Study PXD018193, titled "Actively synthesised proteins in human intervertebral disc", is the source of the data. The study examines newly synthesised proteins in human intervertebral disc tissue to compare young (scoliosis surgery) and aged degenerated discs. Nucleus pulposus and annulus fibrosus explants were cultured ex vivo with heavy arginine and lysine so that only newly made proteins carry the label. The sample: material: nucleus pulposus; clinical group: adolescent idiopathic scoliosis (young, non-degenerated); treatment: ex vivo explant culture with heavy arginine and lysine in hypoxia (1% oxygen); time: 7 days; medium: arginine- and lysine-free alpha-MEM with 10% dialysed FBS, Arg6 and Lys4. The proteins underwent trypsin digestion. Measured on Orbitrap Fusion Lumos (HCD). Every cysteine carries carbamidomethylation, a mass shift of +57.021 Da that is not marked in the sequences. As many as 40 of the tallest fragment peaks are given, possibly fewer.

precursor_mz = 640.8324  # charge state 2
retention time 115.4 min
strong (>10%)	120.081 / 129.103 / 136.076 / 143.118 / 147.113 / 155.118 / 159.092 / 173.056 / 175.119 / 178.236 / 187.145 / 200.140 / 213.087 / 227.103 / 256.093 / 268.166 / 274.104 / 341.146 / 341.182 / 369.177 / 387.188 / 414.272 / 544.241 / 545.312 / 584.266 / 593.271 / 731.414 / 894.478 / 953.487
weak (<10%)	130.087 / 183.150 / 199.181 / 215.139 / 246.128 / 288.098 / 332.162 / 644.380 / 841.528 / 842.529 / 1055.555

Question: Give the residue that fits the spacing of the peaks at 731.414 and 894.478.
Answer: The two peaks differ by 163.064; this matches tyrosine (Y), residue mass 163.063.

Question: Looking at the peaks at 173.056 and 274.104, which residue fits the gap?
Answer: Between the peaks lies a gap of 101.048, matching threonine (T), for which the residue mass is 101.048.

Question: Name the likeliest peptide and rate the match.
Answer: [Carbamyl]-ETLYSVMPGLK, probable

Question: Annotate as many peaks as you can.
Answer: 147.113 y1+; 414.272 y4+; 545.312 y5+; 644.380 y6+; 731.414 y7+; 894.478 y8+; 173.056 b1+; 274.104 b2+; 387.188 b3+; 129.103 y1-H2O+; 130.087 y1-NH3+; 256.093 b2-H2O+; 369.177 b3-H2O+; 187.145 internal TL-CO; 215.139 internal TL; 268.166 internal PGL; 136.076 Imm-Y

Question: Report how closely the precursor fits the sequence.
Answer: The m/z should be 640.8314 in theory, so the error is +1.6 ppm.

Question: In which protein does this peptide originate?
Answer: Inter-alpha-trypsin inhibitor heavy chain H4 (ITIH4, Q3T052, Bos taurus), residues 802 to 812.

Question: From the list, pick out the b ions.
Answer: b1, b2 and b3.